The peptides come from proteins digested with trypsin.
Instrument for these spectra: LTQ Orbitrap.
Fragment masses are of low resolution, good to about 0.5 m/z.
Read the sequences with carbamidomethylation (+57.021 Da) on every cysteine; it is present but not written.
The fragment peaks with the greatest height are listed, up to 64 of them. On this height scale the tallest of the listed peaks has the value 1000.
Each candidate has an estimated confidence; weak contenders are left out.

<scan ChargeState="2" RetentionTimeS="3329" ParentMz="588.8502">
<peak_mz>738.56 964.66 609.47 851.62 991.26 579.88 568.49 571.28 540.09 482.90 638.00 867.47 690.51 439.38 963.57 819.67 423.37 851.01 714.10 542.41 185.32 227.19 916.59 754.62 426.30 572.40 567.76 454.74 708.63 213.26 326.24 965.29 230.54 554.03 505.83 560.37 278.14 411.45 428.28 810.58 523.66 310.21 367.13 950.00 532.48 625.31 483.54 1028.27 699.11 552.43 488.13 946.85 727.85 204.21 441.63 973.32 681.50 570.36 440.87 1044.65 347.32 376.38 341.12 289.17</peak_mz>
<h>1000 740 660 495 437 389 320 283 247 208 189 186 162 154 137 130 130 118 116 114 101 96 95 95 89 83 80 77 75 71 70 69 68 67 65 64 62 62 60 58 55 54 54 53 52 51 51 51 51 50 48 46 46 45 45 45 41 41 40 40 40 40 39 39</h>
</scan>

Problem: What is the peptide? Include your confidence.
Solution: LVILEGELER(+6)
Posterior probability: 99%
Other candidates: none in contention

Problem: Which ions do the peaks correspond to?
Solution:
m/z 310.21: y2
m/z 423.37: y3
m/z 552.43: y4
m/z 609.47: y5
m/z 738.56: y6
m/z 851.62: y7
m/z 426.30: y7++
m/z 964.66: y8
m/z 482.90: y8++
m/z 532.48: y9++
m/z 213.26: b2
m/z 326.24: b3
m/z 439.38: b4
m/z 568.49: b5
m/z 625.31: b6
m/z 754.62: b7
m/z 867.47: b8
m/z 185.32: a2
m/z 411.45: a4
m/z 579.88: parent-H2O++

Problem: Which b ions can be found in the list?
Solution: b2, b3, b4, b5, b6, b7 and b8.

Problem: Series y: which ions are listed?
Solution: y2, y3, y4, y5, y6, y7, y8 and y9.

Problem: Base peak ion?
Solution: The peak at m/z 738.56 is the ion y6, which here means the last 6 residues (EGELER), charge 1+.

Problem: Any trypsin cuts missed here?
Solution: None.